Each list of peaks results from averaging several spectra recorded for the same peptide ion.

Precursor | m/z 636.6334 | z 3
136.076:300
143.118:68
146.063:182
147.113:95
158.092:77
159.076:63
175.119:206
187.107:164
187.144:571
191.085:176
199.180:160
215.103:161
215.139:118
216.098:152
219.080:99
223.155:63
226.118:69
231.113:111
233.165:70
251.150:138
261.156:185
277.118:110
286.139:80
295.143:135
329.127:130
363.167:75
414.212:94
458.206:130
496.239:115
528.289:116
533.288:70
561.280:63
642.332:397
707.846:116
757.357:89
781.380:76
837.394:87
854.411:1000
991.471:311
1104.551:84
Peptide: MSQFFYIHPDNPQQR - 0.99
PTMs: none
Chemical formula: C86H122N24O24S
Intensity explained: 65%
Protein: Uncharacterized protein YciO (yciO, P0AFR4)
Location: 1-15
Organism: Escherichia coli
Order not shown by the fragments: M1-S2, F5-Y6, P12-Q14
Ions assigned: {"immonium Y": 136.076, "y1-NH3": 158.092, "y1": 175.119, "a2": 191.085, "internal-SQ": 216.098, "b2": 219.080, "internal-IH-CO": 223.155, "internal-PQ": 226.118, "internal-IH": 251.150, "internal-FF": 295.143, "b3-H2O": 329.127, "internal-SQF": 363.167, "y3-NH3": 414.212, "internal-FFY": 458.206, "y8 2+": 496.239, "y4": 528.289, "internal-FYIH": 561.280, "y5": 642.332, "y11 2+": 707.846, "y6": 757.357, "y12 2+": 781.380, "y7": 854.411, "y8": 991.471, "y9": 1104.551}

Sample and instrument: Organism: Escherichia coli. Frag. method: HCD.